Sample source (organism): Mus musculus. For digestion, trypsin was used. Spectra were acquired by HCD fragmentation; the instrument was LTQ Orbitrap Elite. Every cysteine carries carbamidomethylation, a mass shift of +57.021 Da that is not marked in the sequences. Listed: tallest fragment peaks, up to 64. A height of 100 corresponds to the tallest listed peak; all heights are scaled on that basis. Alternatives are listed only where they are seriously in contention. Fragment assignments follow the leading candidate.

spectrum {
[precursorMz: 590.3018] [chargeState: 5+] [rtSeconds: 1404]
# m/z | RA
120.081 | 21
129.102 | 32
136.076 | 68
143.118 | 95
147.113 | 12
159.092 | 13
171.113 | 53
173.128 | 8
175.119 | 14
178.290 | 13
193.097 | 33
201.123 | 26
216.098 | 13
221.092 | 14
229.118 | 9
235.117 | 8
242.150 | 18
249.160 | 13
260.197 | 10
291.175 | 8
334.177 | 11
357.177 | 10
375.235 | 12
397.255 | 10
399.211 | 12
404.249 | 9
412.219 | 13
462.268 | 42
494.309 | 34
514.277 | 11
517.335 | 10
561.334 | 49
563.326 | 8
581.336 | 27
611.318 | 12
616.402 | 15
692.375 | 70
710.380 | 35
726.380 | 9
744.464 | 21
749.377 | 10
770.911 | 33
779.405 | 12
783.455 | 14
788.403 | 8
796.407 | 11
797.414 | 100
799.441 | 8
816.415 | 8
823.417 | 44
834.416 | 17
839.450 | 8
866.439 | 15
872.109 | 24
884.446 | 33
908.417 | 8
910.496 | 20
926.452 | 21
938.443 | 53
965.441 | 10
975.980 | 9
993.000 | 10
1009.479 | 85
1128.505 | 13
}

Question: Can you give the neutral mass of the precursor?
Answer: First m/z − 1.00728, then × 5: 2946.473 Da.

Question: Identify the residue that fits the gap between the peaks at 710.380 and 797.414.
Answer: The distance between the peaks is 87.034, which fits the residue mass of serine (S), 87.032.

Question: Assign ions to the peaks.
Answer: y1-H2O = 129.102 | immonium Y = 136.076 | a2 = 143.118 | y1 = 147.113 | b2 = 171.113 | internal GY-CO = 193.097 | internal LD-CO = 201.123 | internal GY = 221.092 | internal LD = 229.118 | internal PH = 235.117 | y2 = 260.197 | y5++ = 291.175 | b3 = 334.177 | y3 = 397.255 | y7++ = 399.211 | y4 = 494.309 | y5-H2O = 563.326 | y5 = 581.336 | internal PDREL = 611.318 | y6-H2O = 692.375 | y6 = 710.380 | y7-H2O = 779.405 | y14-H2O++ = 788.403 | y7 = 797.414 | y21+++ = 834.416 | y8-H2O = 866.439 | y22+++ = 872.109 | y8 = 884.446 | b15++ = 926.452 | y17++ = 993.000

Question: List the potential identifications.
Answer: LGYLDLCKDYLPDRELVSSESPHLK
Assignment confidence: secure, 98%
Looks chimeric with: SQADKPVLAIQVLGTVK, charge 3, m/z 589.68; its peaks: b2 = 216.098 | y4 = 404.249 | y5 = 517.335 | y6 = 616.402 | b7 = 726.380 | y7 = 744.464 | b9 = 910.496